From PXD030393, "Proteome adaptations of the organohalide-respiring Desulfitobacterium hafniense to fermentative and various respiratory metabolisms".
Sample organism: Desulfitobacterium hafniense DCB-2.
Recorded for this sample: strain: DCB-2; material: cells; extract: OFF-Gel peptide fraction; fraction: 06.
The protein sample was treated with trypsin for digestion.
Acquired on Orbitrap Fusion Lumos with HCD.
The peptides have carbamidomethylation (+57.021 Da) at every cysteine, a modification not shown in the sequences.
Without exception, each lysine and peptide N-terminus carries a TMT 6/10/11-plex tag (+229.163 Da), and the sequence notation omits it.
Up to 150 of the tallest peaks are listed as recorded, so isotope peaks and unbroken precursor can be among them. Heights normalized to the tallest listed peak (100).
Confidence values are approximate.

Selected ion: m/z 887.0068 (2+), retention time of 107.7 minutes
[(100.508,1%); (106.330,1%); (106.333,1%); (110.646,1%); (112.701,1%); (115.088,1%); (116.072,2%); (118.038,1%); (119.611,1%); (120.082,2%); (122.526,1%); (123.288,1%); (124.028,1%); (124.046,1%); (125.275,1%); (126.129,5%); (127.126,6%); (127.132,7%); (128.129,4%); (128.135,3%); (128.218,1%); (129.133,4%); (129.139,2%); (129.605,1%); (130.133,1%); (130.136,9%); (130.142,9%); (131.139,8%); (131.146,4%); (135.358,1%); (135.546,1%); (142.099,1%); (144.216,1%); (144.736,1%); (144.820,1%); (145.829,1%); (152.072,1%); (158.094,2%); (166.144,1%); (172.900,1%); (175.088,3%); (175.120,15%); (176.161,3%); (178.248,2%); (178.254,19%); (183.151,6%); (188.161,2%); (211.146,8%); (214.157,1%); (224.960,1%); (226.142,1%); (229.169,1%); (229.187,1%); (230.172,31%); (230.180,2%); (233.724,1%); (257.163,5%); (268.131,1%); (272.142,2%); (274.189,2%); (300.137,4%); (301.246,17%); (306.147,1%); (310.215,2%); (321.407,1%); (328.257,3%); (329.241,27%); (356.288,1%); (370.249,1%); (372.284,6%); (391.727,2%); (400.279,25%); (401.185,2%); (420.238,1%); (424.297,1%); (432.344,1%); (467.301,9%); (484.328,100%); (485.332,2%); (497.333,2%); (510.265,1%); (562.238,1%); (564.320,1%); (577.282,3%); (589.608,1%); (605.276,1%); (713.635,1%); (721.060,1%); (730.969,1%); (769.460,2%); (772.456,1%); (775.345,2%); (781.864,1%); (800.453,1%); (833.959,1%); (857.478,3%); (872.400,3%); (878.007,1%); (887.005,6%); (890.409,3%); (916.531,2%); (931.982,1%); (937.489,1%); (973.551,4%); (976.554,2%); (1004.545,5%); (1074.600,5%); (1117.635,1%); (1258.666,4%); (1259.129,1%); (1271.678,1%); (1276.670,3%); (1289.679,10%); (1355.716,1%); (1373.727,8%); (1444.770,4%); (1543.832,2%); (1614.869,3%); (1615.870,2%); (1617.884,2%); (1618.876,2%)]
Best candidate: VAPW(+15.99)TGFLGDPIVR [fairly confident]
PTMs: oxidation on W4
Calculated monoisotopic mass: 1771.9824 Da
Intensity explained: 79%
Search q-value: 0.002
Organism: Desulfitobacterium hafniense
Residues the ladder does not order: G9-D10, P11-I12
Peak labels: 120.082: imm F, 126.129: reporter ion, 127.126: reporter ion, 127.132: reporter ion, 128.129: reporter ion, 128.135: reporter ion, 129.133: reporter ion, 129.139: reporter ion, 130.133: reporter ion, 130.136: reporter ion, 130.142: reporter ion, 131.139: reporter ion, 131.146: reporter ion, 158.094: y1-NH3, 175.120: y1, 183.151: PI-CO internal, 211.146: PI internal, 230.172: whole tag, 257.163: y2-NH3, 272.142: PW(+15.99)-CO internal, 274.189: y2, 300.137: PW(+15.99) internal, 301.246: a1, 306.147: TGF internal, 310.215: PIV internal, 329.241: b1, 370.249: y3-NH3, 372.284: a2, 400.279: b2, 401.185: PW(+15.99)T internal, 467.301: y4-NH3, 484.328: y4, 485.332: y4 isotope, 497.333: b3, 605.276: PW(+15.99)TGF internal, 769.460: y7, 772.456: a5, 800.453: b5, 857.478: b6, 878.007: precursor-H2O++, 887.005: precursor++, 916.531: y8, 973.551: y9, 976.554: a7, 1004.545: b7, 1074.600: y10, 1117.635: b8, 1258.666: y11-H2O, 1271.678: b10-H2O, 1276.670: y11, 1289.679: b10, 1355.716: y12-H2O, 1373.727: y12, 1444.770: y13